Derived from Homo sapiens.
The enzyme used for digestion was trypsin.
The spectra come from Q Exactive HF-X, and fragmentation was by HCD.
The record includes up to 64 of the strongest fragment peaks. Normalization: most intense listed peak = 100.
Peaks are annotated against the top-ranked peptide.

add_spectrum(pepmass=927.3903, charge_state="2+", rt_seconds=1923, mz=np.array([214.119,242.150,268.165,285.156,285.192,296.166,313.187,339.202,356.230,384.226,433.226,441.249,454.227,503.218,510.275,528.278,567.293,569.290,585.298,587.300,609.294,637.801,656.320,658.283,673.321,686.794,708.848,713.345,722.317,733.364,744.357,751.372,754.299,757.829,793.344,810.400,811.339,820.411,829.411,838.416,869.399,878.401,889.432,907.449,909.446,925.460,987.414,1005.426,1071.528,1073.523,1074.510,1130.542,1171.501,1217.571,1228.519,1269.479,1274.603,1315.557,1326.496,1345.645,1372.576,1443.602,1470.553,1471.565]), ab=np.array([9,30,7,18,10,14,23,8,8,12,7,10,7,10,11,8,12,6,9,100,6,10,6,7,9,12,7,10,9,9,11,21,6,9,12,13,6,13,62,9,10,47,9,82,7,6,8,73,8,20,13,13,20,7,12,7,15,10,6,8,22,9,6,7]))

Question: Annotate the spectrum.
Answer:
214.119 → int AAA
242.150 → b3+
285.156 → int AAAA
285.192 → a4+
296.166 → y2+
313.187 → b4+
356.230 → a5+
384.226 → b5+
433.226 → y3+
441.249 → b6+
454.227 → y9-H3PO4++
503.218 → y9++
528.278 → b7+
567.293 → b8-H2O+
569.290 → y5-H2O+
585.298 → b8+
587.300 → y5+
656.320 → y6-H3PO4+
658.283 → y13-H3PO4++
686.794 → y14-H3PO4++
713.345 → y7-H3PO4+
722.317 → y15-H3PO4++
751.372 → b10-H3PO4+
754.299 → y6+
757.829 → y16-H3PO4++
793.344 → y17-H3PO4++
810.400 → y8-H3PO4+
878.401 → parent-H3PO4++
907.449 → y9-H3PO4+
987.414 → y9-H2O+
1005.426 → y9+
1171.501 → y11-H3PO4+
1228.519 → y12-H3PO4+
1269.479 → y11+
1315.557 → y13-H3PO4+
1326.496 → y12+
1372.576 → y14-H3PO4+
1443.602 → y15-H3PO4+
1470.553 → y14+
1471.565 → y14+ isotope

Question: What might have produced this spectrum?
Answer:
1. VAAAAGSGPS(ph)PPGS(ph)PGHDR(+6)	very high

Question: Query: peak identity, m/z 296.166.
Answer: At m/z 296.166 the ion is y2+, which denotes the last 2 residues (DR), charge 1+.

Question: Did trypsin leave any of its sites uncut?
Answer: There are none.